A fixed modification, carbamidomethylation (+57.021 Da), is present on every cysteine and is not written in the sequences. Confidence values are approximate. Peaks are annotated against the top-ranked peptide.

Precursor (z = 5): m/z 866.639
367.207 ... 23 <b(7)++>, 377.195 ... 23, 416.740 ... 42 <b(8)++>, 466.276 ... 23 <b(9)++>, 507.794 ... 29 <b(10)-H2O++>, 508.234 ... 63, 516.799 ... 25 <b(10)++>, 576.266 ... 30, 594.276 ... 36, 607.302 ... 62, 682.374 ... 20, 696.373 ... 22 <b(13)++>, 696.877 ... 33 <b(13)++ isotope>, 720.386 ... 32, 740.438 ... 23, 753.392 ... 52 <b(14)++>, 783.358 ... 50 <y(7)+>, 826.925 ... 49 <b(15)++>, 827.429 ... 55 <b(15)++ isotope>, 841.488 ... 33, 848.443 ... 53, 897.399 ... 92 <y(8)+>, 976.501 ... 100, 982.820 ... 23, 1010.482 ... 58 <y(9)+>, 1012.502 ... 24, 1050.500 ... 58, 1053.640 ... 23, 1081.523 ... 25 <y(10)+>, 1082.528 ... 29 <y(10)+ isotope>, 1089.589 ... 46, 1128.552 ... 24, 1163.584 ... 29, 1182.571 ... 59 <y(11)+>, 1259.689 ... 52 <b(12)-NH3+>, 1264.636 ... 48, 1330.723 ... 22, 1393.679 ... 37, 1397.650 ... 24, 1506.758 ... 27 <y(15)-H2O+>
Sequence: RAALPSHVVTMLDNFPTNLHPMSQFSAAITALNSESSFAR (90%)
Mods: none
Elemental formula: C190H298N54O58S2
Share of listed intensity explained: 47%
Bonds covered: 12 of 39
From protein: Citrate synthase (CS, A0A0B4KJH3)
Residues: 147-186
Taxon: Sparus aurata
Precursor neutral mass: 4328.159 Da
Order not shown by the fragments: R1-H7, M11-D13, P16-I29, S34-R40

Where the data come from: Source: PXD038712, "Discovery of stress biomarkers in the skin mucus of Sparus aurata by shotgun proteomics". The material is from Sparus aurata. Sample details: material: skin mucus; treatment: hypoxia. Enzyme: trypsin. The mass spectrometer was Q Exactive.